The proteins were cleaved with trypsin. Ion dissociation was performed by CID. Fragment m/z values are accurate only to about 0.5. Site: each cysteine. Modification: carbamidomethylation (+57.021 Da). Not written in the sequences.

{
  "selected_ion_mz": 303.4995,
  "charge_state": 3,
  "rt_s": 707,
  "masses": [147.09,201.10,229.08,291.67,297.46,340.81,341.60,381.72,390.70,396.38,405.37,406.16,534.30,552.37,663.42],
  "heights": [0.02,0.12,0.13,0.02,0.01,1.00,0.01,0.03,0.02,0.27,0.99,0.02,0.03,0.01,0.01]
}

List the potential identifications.
VEYRVDK
Est. probability: 0.95
Other candidates: none

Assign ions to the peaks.
a2 (201.10), b2 (229.08), y5++ (340.81), b6++ (381.72), y6-H2O++ (396.38), y6++ (405.37)

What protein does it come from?
Large ribosomal subunit protein uL1 (rplA, Q06797), residues 161 to 167.